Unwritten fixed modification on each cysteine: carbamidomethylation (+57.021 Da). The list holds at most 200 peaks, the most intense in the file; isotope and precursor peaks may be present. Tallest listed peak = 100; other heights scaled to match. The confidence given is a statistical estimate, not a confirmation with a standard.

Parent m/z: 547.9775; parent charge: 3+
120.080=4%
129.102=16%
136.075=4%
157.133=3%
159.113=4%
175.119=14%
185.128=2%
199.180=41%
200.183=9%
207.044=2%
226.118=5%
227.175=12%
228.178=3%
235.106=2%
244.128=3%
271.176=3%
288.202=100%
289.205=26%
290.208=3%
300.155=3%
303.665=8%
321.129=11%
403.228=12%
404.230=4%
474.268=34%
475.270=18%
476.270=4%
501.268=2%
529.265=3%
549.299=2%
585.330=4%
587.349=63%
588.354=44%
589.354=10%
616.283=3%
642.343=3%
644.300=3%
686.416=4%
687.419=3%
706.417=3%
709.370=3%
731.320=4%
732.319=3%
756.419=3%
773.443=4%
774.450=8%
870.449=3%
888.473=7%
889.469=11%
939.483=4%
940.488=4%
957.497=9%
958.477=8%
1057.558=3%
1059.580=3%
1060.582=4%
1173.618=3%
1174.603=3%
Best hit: LIDKNGIDSVLADLR [high]
Mods: none
Chemical formula: C71H124N20O24
Monoisotopic mass: 1640.9097 Da
Mass error: +0.6 ppm
Share of listed intensity explained: 76%
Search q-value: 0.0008
Neutral mass: 1640.911 Da
Labelled peaks:
  157.133 int(LA-CO)
  175.119 y1
  185.128 int(LA)
  199.180 a2
  200.183 a2 isotope
  227.175 b2
  228.178 b2 isotope
  244.128 int(DK)
  271.176 y2-NH3
  288.202 y2
  289.205 y2 isotope
  290.208 y2 2nd isotope
  300.155 int(LAD)
  403.228 y3
  404.230 y3 isotope
  474.268 y4
  475.270 y4 isotope
  476.270 y4 2nd isotope
  587.349 y5
  588.354 y5 isotope
  589.354 y5 2nd isotope
  642.343 y12-NH3 2+
  686.416 y6
  687.419 y6 isotope
  756.419 y7-NH3
  773.443 y7
  888.473 y8
  939.483 b9-NH3
  940.488 b9-NH3 isotope

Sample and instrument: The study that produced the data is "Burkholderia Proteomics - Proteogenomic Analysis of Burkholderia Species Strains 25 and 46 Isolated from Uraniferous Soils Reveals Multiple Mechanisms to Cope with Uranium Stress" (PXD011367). organism=Burkholderia sp. H5.7(2011). Recorded for this sample: strain: SRS-46; genome: SAMN08567954; material: cells; treatment: untreated (no uranium); dose: 0 µM uranium; time: 1 day; medium: 4 M medium with 0.04% yeast extract. Digested with trypsin. Spectra were acquired on Q Exactive.